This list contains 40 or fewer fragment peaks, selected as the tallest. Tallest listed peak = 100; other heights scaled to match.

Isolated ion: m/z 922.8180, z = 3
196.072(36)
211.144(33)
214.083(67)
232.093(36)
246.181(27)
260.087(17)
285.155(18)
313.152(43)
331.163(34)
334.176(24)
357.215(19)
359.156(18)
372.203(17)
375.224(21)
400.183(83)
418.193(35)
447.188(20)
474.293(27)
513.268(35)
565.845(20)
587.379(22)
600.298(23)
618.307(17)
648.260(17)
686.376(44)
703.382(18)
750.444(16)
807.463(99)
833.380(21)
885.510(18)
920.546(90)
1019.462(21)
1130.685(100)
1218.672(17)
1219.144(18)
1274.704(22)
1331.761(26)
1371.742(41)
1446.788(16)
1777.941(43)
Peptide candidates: {"[+57.0215]-SSVSLSWGKPAYDGGSPIIGYLVEVK": "favoured, 75%"}
Measured neutral mass: 2765.432 Da
Matched peaks:
mz,ion
246.181,y2
375.224,y3
474.293,y4
587.379,y5
750.444,y6
807.463,y7
920.546,y8
1130.685,y10
565.845,y10²⁺
1331.761,y13
1446.788,y14
1777.941,y17
232.093,b2
331.163,b3
418.193,b4
618.307,b6
357.215,y3-H2O
214.083,b2-H2O
313.152,b3-H2O
400.183,b4-H2O
513.268,b5-H2O
600.298,b6-H2O
211.144,int PI
334.176,int IGY
372.203,int WGK
447.188,int PAYD

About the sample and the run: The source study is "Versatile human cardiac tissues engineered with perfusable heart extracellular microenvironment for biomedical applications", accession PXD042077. Organism: Sus scrofa domesticus. Porcine hearts decellularized and processed to ECM hydrogel; bottom-up proteomics digestion; LC-MS/MS on Q Exactive HF. The sample: material: decellularized heart extracellular matrix hydrogel. Enzyme used for proteolysis: trypsin. The spectra come from Q Exactive HF, and fragmentation was by HCD.